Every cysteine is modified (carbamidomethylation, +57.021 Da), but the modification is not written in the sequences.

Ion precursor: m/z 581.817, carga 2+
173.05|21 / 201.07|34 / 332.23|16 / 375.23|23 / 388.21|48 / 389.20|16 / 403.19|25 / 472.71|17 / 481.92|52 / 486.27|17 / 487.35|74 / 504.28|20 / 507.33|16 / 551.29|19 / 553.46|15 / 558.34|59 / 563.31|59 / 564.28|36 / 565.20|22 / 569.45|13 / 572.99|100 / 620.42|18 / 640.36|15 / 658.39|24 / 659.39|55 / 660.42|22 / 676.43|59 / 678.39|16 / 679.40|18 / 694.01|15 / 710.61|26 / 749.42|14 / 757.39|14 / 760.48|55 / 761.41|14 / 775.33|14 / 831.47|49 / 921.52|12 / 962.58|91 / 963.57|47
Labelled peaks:
m/z 388.21: y3 +NVR
m/z 487.35: y4 +V
m/z 558.34: y5 +A
m/z 659.39: y6 +T
m/z 760.48: y7 +T
m/z 831.47: y8 +A
m/z 962.58: y9 +M
m/z 481.92: y9 2+
m/z 201.07: b2 +TV
m/z 332.23: b3 +M
m/z 403.19: b4 +A
m/z 504.28: b5 +T
m/z 676.43: b7 +TA
m/z 775.33: b8 +V
m/z 486.27: b5-H2O
m/z 658.39: b7-H2O
m/z 757.39: b8-H2O
m/z 173.05: a2
m/z 375.23: a4
m/z 572.99: precursor-H2O 2+
m/z 389.20: y3 13C
m/z 660.42: y6 13C
m/z 761.41: y7 13C
m/z 963.57: y9 13C
Candidate: TVMATTAVNVR (prob. 99%)
Monoisotopic mass: 1161.6176 Da | Bond coverage: 7 of 10 | Precursor neutral mass: 1161.619 Da | Stretches of unproven order: T1-V2, N9-R11

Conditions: Source organism: Cutibacterium granulosum DSM 20700. Enzyme used for proteolysis: trypsin. Run on Orbitrap Fusion Lumos, fragmented with CID. Expect fragment mass errors of up to 0.5 m/z.